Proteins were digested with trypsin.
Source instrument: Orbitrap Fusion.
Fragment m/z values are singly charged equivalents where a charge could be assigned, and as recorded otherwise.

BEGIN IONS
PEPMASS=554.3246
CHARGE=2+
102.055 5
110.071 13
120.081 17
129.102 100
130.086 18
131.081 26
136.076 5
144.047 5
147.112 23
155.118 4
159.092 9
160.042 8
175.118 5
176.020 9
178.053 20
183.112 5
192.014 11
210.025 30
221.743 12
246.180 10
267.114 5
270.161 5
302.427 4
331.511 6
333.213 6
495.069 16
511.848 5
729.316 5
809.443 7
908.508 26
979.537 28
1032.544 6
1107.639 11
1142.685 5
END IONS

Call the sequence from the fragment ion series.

A precursor at m/z 554.3246 with charge 2+ means a neutral mass of 1106.635 Da.

The y ions, taken from the C-terminus, build up from water plus a proton (19.018):
y1 147.112: +128.094 = K
y2 246.180: +99.068 = V
y3 333.213: +87.033 = S
y? 809.443: +476.230 = a gap (residues unknown)
y? 908.508: +99.065 = V
y? 979.537: +71.029 = A
The whole peptide (MH+) lies 128.10 above the last y ion, matching K

The steps fix KAV<476.230>SVK, where a mass stands for residues that they leave open.

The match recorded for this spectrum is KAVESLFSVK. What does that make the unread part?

476.230 Da is ESLF, whose residues add up to 476.227.
Total: 1106.634 Da calculated, 1106.635 Da from the precursor.

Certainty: almost certain, 99%
Ions assigned: 147.11 y1, 246.18 y2, 333.21 y3, 809.44 y7, 908.51 y8, 979.54 y9, 129.10 y1-H2O, 130.09 y1-NH3, 183.11 b2-NH3, 1107.64 precursor, 102.06 imm E, 120.08 imm F